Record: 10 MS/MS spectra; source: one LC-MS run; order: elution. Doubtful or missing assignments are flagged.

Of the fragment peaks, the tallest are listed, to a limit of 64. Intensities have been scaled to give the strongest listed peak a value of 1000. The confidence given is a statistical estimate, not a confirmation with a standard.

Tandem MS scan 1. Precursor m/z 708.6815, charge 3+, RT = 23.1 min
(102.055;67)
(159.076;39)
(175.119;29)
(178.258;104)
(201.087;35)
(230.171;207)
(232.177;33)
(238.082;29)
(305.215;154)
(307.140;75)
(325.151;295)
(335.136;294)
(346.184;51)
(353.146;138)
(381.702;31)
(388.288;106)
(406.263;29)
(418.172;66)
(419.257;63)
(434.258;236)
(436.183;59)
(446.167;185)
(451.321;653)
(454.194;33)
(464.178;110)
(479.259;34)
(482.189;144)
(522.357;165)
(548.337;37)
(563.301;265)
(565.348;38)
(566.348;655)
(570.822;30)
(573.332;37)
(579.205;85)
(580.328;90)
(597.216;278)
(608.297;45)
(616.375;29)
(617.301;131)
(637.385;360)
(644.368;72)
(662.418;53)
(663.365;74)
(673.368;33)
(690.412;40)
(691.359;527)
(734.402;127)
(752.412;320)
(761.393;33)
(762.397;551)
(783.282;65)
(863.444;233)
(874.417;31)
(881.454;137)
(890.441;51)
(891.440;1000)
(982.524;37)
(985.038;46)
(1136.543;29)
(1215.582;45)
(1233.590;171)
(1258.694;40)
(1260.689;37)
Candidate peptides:
- (tmtpro)-EEQAEPD(-h2o)GTEDADK(tmtpro) (weak, 55%)
- (tmtpro)-EEQAEPDGT(-h2o)EDADK(tmtpro) (very weak, 25%)
- none of these (very weak, 20%)
Fragment matches, assuming the first:
  102.055 Imm-E
  159.076 int GT
  201.087 int AE
  305.215 intact tag
  353.146 int PD(-h2o)GT
  406.263 a(1)
  434.258 b(1)
  451.321 y(1)
  482.189 int PD(-h2o)GTE
  548.337 y(2)-H2O
  563.301 b(2)
  566.348 y(2)
  597.216 int PD(-h2o)GTED
  608.297 y(9)-H2O^2
  617.301 y(9)^2
  637.385 y(3)
  663.365 a(3)
  691.359 b(3)
  734.402 y(4)-H2O
  752.412 y(4)
  762.397 b(4)
  863.444 y(5)-H2O
  874.417 b(5)-NH3
  881.454 y(5)
  891.440 b(5)
  1136.543 y(8)
  1215.582 y(9)-H2O
  1233.590 y(9)

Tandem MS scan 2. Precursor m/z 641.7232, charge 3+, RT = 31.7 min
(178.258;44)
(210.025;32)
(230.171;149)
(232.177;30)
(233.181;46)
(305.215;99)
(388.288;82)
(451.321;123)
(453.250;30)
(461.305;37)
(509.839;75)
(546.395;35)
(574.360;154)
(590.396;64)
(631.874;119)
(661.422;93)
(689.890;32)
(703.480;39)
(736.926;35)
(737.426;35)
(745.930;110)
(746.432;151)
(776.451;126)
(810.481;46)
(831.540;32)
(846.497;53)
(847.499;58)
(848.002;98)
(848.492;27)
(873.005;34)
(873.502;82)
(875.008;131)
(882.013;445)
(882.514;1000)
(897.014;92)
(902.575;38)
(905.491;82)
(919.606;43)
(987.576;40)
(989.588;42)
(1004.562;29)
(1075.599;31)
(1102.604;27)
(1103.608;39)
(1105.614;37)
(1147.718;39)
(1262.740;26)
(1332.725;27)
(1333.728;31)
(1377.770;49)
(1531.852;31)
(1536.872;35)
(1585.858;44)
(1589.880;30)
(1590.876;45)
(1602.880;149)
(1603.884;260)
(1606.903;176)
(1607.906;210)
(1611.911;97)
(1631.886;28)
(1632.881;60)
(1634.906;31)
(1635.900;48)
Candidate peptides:
- LK(tmtpro)DDEVAQLRK(tmtpro) (very strong, 99%)
Share of listed intensity explained: 25%
Residues the ladder does not order: L1-K2, Q8-R10
Fragment matches:
  305.215 intact tag
  451.321 y(1)
  453.250 b(5)^2
  509.839 y(6)^2
  546.395 b(2)
  574.360 y(7)^2
  590.396 y(2)-NH3
  631.874 y(8)^2
  661.422 b(3)
  703.480 y(3)-NH3
  736.926 b(10)^2
  737.426 b(10)^2 isotope
  776.451 b(4)
  831.540 y(4)-NH3
  902.575 y(5)-NH3
  905.491 b(5)
  919.606 y(5)
  1004.562 b(6)
  1075.599 b(7)
  1147.718 y(7)
  1262.740 y(8)
  1377.770 y(9)

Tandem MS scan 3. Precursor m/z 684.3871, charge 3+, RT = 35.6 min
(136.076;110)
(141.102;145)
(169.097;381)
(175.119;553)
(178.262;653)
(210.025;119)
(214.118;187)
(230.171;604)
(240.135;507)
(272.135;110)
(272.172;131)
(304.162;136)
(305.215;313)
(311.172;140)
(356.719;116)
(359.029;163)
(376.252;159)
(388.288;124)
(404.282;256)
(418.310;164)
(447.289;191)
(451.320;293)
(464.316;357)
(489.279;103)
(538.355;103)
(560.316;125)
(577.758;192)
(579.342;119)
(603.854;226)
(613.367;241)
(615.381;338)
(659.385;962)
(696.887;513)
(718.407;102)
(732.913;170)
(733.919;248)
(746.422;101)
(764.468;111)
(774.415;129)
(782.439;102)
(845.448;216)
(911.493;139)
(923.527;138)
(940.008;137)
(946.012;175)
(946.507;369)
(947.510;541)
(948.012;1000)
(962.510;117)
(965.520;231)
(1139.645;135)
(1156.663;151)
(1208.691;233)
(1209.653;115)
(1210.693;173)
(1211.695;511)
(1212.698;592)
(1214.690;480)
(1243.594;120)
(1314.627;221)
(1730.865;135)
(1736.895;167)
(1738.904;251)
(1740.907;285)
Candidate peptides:
- (tmtpro)-K(tmtpro)ATD(-h2o)AEADVASLNR (weak, 45%)
- (tmtpro)-K(tmtpro)ATDAE(-h2o)ADVASLNR (very weak, 25%)
- (tmtpro)-K(tmtpro)AT(-h2o)DAEADVASLNR (very weak, 20%)
Fragment matches, assuming the first:
  175.119 y(1)
  272.135 y(2)-NH3
  305.215 intact tag
  489.279 y(4)
  560.316 y(5)
  603.854 b(6)^2
  659.385 y(6)
  696.887 b(8)^2
  746.422 b(9)^2
  774.415 y(7)
  845.448 y(8)
  1243.594 y(12)
  1314.627 y(13)

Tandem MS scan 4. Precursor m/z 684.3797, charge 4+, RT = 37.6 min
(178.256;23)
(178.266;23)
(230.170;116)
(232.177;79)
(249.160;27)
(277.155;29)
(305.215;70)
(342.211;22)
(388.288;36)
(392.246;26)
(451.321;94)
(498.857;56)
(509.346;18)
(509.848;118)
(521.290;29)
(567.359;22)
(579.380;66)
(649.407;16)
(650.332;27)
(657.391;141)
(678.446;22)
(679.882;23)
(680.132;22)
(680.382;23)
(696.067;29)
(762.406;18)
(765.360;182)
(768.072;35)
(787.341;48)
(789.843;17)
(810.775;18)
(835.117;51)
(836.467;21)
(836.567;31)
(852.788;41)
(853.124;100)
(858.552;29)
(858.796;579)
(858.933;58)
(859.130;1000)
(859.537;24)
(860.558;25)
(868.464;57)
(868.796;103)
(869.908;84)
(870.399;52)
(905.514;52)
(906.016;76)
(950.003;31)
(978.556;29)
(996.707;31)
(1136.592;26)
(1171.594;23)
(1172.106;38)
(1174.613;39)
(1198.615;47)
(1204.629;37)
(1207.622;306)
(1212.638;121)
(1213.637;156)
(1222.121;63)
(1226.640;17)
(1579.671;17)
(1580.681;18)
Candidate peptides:
- (tmtpro)-SEEDMK(tmtpro)GSEDLK(tmtpro)K(tmtpro) with a sodium ion in place of a proton (+21.982 Da); the site is not settled (strong, 90%)
Fragment matches:
  305.215 intact tag
  392.246 b(1)
  451.321 y(1)
  498.857 y(3)^2
  521.290 b(2)
  567.359 y(4)^2
  650.332 b(3)
  657.391 y(9)^3
  679.882 precursor-H2O^4
  680.132 precursor-NH3^4
  680.382 precursor-NH3^4 isotope
  765.360 b(4)
  869.908 b(10)^2
  996.707 y(3)

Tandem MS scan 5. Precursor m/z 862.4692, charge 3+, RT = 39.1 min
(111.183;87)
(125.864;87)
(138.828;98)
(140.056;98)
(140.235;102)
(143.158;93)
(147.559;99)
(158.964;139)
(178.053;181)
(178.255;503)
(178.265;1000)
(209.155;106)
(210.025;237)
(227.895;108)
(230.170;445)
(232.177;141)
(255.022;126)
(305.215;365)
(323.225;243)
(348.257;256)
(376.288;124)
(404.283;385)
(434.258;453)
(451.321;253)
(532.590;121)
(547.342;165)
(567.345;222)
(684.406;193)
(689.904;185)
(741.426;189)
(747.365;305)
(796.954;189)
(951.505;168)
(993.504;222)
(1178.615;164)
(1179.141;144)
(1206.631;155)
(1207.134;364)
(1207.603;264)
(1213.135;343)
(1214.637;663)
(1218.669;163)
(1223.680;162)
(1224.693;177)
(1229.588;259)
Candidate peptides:
- (tmtpro)-EIHGHDVDGMDLGK(tmtpro)K(tmtpro) + a sodium ion in place of a proton (+21.982 Da) (site open) (strong, 90%)
Fragment matches:
  305.215 intact tag
  434.258 b(1)
  451.321 y(1)
  547.342 b(2)
  684.406 b(3)
  689.904 y(7)^2
  741.426 b(4)
  796.954 y(9)^2
  951.505 y(12)^2
  993.504 b(6)
  1207.603 b(8)

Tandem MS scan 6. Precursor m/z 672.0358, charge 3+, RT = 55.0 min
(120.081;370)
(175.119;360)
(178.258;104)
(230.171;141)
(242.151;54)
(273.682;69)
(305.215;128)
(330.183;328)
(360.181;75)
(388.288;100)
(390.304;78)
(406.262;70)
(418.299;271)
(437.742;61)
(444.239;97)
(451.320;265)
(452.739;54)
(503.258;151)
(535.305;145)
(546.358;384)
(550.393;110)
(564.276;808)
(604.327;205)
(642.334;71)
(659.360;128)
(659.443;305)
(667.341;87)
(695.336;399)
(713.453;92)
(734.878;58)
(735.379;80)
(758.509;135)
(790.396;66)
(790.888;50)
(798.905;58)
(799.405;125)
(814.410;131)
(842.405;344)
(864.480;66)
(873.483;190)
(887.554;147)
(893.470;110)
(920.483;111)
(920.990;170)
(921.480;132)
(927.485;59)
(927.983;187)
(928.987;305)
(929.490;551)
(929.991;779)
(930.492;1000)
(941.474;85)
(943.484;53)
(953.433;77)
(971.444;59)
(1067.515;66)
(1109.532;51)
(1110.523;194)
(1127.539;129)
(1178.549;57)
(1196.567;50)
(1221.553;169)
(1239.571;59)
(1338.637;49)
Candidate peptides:
- (tmtpro)-IQLVEE(-h2o)ELDRAQER (weak, 40%)
- (tmtpro)-IQLVEEE(-h2o)LDRAQER (weak, 40%)
- (tmtpro)-IQLVEEELD(-h2o)RAQER (very weak, 10%)
Fragment matches, assuming the first:
  175.119 y(1)
  305.215 intact tag
  330.183 y(5)^2
  390.304 a(1)
  418.299 b(1)
  444.239 y(7)^2
  503.258 y(4)
  546.358 b(2)
  564.276 y(9)^2
  642.334 y(5)-NH3
  659.360 y(5)
  659.443 b(3)
  734.878 y(12)^2
  735.379 y(12)^2 isotope
  758.509 b(4)
  790.396 y(13)-NH3^2
  798.905 y(13)^2
  887.554 b(5)
  1109.532 y(9)-H2O
  1110.523 y(9)-NH3
  1127.539 y(9)
  1239.571 y(10)-NH3
  1338.637 y(11)-NH3

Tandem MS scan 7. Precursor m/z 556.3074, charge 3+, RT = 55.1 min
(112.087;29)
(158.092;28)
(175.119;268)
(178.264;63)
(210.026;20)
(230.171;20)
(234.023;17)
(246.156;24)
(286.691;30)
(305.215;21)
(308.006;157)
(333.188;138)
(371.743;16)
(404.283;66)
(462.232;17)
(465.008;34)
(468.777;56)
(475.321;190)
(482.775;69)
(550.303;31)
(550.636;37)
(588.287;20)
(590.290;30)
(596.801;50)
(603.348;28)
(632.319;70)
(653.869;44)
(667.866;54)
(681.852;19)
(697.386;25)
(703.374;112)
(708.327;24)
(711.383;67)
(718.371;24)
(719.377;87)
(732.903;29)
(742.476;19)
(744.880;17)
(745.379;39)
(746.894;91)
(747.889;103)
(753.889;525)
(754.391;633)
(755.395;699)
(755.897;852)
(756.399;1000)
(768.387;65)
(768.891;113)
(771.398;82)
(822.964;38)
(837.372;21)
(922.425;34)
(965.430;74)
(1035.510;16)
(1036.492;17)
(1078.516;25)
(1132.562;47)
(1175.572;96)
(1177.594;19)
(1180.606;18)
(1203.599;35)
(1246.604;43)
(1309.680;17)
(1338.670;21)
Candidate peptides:
- (tmtpro)-VAPLGAELQESAR with a sodium ion in place of a proton (+21.982 Da) (unlocalised) (strong, 90%)
Fragment matches:
  112.087 Imm-R-NH3
  158.092 y(1)-NH3
  175.119 y(1)
  246.156 y(2)
  305.215 intact tag
  333.188 y(3)
  404.283 b(1)
  462.232 y(4)
  475.321 b(2)
  550.303 precursor-H2O^3
  550.636 precursor-NH3^3
  588.287 y(11)-NH3^2
  590.290 y(5)
  596.801 y(11)^2
  632.319 y(12)^2
  703.374 y(6)
  742.476 b(5)
  837.372 y(7)-NH3
  965.430 y(9)-NH3
  1078.516 y(10)-NH3
  1175.572 y(11)-NH3
  1246.604 y(12)-NH3

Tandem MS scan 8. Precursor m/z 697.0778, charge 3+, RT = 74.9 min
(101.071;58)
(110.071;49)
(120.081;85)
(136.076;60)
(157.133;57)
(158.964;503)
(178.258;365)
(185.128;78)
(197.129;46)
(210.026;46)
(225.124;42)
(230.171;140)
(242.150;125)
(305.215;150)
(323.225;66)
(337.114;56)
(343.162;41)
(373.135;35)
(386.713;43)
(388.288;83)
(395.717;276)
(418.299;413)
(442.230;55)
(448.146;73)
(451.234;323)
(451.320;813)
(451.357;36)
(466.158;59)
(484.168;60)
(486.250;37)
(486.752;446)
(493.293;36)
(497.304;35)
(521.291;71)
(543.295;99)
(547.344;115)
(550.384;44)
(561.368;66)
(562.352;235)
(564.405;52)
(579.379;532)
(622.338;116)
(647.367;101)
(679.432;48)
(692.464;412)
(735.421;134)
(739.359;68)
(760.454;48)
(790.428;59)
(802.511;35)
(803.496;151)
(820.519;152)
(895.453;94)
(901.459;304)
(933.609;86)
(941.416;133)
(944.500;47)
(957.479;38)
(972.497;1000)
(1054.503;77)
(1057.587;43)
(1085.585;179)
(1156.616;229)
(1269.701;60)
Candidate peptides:
- (tmtpro)-IED(-h2o)EQALALQLQK(tmtpro) (weak, 55%)
- (tmtpro)-IEDE(-h2o)QALALQLQK(tmtpro) (very weak, 30%)
- none of these (very weak, 15%)
Fragment matches, assuming the first:
  101.071 Imm-Q
  157.133 int AL-CO
  185.128 int AL
  242.150 int LQ
  305.215 intact tag
  418.299 b(1)
  442.230 int EQAL
  451.320 y(1)
  484.168 int ED(-h2o)EQ
  547.344 b(2)
  561.368 y(2)-H2O
  562.352 y(2)-NH3
  579.379 y(2)
  692.464 y(3)
  802.511 y(4)-H2O
  803.496 y(4)-NH3
  820.519 y(4)
  901.459 b(5)
  933.609 y(5)
  944.500 a(6)
  972.497 b(6)
  1057.587 a(7)
  1085.585 b(7)
  1156.616 b(8)
  1269.701 b(9)

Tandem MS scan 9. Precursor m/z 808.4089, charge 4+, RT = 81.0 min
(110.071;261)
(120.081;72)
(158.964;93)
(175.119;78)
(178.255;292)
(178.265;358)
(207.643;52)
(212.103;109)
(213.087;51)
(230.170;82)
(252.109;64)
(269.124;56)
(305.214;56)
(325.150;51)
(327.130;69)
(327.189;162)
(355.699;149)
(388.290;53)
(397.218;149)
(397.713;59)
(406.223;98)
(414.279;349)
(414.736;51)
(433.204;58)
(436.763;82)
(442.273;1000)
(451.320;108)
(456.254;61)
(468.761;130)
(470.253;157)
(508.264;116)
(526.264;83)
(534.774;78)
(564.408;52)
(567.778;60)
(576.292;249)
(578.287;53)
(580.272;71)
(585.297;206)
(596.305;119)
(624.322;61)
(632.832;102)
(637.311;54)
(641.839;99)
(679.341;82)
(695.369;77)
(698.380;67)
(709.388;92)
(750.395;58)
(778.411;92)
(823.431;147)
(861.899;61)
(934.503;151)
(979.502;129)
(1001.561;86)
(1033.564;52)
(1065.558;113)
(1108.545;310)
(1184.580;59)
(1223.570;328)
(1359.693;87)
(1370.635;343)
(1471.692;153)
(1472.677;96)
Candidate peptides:
- (tmtpro)-HPNGTQETILLNHTFN(deam)ETQIEWFR (very strong, 99%)
Share of listed intensity explained: 63%
Residues the ladder does not order: P2-N3, N12-H13, T18-Q19, W22-F23
Fragment matches:
  110.071 Imm-H
  120.081 Imm-F
  175.119 y(1)
  212.103 int PN
  252.109 int NH
  269.124 int PNG
  305.214 intact tag
  327.189 b(3)^2
  355.699 b(4)^2
  397.218 b(5)-H2O^2
  397.713 b(5)-NH3^2
  406.223 b(5)^2
  414.279 a(1)
  442.273 b(1)
  470.253 b(6)^2
  508.264 y(3)
  526.264 b(7)-NH3^2
  534.774 b(7)^2
  576.292 b(8)-H2O^2
  585.297 b(8)^2
  632.832 b(9)-H2O^2
  637.311 y(4)
  641.839 b(9)^2
  698.380 b(10)^2
  750.395 y(5)
  861.899 y(13)^2
  979.502 y(7)
  1108.545 y(8)
  1223.570 y(9)
  1370.635 y(10)
  1471.692 y(11)

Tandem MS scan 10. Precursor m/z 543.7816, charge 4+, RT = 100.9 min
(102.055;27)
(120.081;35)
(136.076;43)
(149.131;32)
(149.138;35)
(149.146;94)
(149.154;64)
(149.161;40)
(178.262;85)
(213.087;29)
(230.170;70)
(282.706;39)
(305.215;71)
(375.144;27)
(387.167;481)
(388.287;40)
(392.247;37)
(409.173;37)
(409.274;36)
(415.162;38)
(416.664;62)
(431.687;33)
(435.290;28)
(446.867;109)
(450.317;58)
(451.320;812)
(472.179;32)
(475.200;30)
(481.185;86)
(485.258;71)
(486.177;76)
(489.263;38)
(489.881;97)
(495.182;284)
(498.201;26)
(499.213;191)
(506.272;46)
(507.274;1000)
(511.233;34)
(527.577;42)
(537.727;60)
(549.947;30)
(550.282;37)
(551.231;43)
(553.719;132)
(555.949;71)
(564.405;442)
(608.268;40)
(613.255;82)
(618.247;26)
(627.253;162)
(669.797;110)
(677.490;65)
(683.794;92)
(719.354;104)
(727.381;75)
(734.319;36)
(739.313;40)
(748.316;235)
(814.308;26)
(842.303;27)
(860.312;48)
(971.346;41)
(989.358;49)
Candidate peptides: unknown

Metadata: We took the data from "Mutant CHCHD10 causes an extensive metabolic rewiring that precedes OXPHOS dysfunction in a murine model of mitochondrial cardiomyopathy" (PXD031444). Species: Mus musculus. Recorded for this sample: material: heart. Protein digestion was performed with trypsin. These are HCD spectra acquired on Orbitrap Fusion Lumos.